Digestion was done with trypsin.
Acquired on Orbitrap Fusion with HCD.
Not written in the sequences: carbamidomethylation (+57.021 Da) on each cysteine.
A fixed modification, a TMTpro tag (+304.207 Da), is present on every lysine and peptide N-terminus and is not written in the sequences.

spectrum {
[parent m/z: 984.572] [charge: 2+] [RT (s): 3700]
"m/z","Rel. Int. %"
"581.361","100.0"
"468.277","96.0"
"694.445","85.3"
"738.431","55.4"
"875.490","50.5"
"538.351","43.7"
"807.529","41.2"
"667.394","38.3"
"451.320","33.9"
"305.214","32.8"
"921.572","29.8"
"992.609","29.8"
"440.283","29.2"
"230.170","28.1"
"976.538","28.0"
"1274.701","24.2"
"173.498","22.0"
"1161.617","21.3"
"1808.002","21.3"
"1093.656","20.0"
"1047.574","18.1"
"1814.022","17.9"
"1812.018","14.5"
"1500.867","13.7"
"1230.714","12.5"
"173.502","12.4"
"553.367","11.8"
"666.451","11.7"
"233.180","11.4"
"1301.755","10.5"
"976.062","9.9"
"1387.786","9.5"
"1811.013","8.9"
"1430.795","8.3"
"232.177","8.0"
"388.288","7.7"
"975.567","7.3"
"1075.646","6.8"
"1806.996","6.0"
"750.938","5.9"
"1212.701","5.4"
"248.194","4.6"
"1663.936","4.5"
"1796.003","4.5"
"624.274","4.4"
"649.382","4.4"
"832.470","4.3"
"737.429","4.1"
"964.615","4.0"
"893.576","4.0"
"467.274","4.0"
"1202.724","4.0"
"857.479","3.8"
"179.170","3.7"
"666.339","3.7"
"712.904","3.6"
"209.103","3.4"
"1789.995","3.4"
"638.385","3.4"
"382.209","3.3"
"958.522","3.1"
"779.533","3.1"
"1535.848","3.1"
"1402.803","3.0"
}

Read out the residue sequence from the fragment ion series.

Precursor: m/z 984.572; charge: 2+; neutral mass: 1967.129 Da.

For the y series, read from the C-terminus and start from water plus a proton (19.018):
y1 451.320: +432.302 = K(+304.21)
y2 538.351: +87.031 = S
y3 667.394: +129.043 = E
y4 738.431: +71.037 = A
y5 875.490: +137.059 = H
y6 976.538: +101.048 = T
y7 1047.574: +71.036 = A
y8 1161.617: +114.043 = N
y9 1274.701: +113.084 = L/I
y10 1387.786: +113.085 = L/I
y11 1500.867: +113.081 = L/I
From the final y ion to the whole peptide (MH+): 467.27 = Y with the terminal +304.21

We read the b series from the N-terminus, starting from a proton (1.007):
b1 468.277: +467.270 = Y with the terminal +304.21
b2 581.361: +113.084 = L/I
b3 694.445: +113.084 = L/I
b4 807.529: +113.084 = L/I
b5 921.572: +114.043 = N
b6 992.609: +71.037 = A
b7 1093.656: +101.047 = T
b8 1230.714: +137.058 = H
b9 1301.755: +71.041 = A
b10 1430.795: +129.040 = E
The gap from the last b ion to the whole peptide (MH+, less water) is 519.33, which corresponds to perhaps K(+304.21) + S (order unknown)

YLILNATHAESK, calculated mass 1967.134 Da, is the peptide that was matched. The ladders do not distinguish L from I.

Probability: 0.99
Labelled peaks:
int HA: 209.103
tag ion: 305.214
a1: 440.283
y1: 451.320
b1: 468.277
y2: 538.351
a2: 553.367
b2: 581.361
y3-H2O: 649.382
a3: 666.451
y3: 667.394
b3: 694.445
y4: 738.431
y11++: 750.938
a4: 779.533
b4: 807.529
y5-H2O: 857.479
y5: 875.490
a5: 893.576
b5: 921.572
y6-H2O: 958.522
a6: 964.615
prec-H2O++: 975.567
prec-NH3++: 976.062
y6: 976.538
b6: 992.609
y7: 1047.574
b7-H2O: 1075.646
b7: 1093.656
y8: 1161.617
a8: 1202.724
b8-H2O: 1212.701
b8: 1230.714
y9: 1274.701
b9: 1301.755
y10: 1387.786
a10: 1402.803
b10: 1430.795
y11: 1500.867